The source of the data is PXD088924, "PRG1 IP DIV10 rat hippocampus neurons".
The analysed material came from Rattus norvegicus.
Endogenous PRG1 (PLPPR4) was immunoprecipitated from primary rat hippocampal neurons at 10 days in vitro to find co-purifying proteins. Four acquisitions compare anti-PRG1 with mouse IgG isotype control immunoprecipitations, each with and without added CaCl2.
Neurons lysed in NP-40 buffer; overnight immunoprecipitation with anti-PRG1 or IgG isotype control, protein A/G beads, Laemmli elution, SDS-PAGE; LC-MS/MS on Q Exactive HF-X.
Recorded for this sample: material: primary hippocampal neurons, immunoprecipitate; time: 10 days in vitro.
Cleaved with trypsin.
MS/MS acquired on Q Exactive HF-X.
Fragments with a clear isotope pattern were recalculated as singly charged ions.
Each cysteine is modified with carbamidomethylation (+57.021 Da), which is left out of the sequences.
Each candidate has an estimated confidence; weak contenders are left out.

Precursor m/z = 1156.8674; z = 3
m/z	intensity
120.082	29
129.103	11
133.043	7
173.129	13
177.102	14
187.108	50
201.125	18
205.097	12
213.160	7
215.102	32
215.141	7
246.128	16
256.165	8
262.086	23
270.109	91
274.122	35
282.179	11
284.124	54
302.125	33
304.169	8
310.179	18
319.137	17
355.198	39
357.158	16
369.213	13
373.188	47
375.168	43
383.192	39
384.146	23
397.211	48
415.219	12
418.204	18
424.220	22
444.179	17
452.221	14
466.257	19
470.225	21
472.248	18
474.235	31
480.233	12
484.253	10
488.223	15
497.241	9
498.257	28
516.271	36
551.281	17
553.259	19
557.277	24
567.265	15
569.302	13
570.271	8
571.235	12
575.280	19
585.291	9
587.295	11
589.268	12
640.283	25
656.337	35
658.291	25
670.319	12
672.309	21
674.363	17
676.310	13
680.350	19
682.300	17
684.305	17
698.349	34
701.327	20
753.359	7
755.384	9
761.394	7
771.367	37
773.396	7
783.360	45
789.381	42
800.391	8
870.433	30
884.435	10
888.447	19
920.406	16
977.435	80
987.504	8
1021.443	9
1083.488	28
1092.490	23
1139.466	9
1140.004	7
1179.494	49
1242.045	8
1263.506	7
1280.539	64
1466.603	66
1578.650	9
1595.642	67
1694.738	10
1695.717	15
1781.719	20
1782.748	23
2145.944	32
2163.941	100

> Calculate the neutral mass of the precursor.
It is 3467.580 Da, since (m/z − 1.00728) × 3 gives that value.

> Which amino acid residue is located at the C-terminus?
Residue: lysine (K).

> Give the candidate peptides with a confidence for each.
  DVSLTCLVVGFNPGDISVEWTSN[Deamidated]GHTEENYK (confidence 0.98)

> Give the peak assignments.
Imm-F at 120.082, y1-H2O at 129.103, Imm-C(cam) at 133.043, int(SL-CO) at 173.129, int(GF-CO) at 177.102, a2 at 187.108, int(SL) at 201.125, int(GF) at 205.097, int(LV) at 213.160, b2 at 215.102, int(LT) at 215.141, int(CL-CO) at 246.128, int(VVG) at 256.165, int(TC) at 262.086, int(PGD) at 270.109, int(CL) at 274.122, b3-H2O at 284.124, y2 at 310.179, int(GFN) at 319.137, int(LTC-H2O) at 357.158, int(CLV) at 373.188, int(LTC) at 375.168, int(PGDI) at 383.192, b4-H2O at 397.211, b4 at 415.219, y3 at 424.220, int(PGDIS) at 470.225, int(TCLV) at 474.235, b5-H2O at 498.257, b5 at 516.271, y4 at 553.259, b6-H2O at 658.291, b6 at 676.310, y5 at 682.300, b7-H2O at 771.367, y6 at 783.360, b7 at 789.381, b8-H2O at 870.433, b8 at 888.447, y7 at 920.406, y8 at 977.435, b9 at 987.504, y10 at 1179.494, y11-NH3 at 1263.506, y11 at 1280.539, y12 at 1466.603, y13-NH3 at 1578.650, y13 at 1595.642, y14 at 1694.738, y19-H2O at 2145.944, y19 at 2163.941

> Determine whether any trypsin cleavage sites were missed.
The peptide contains none.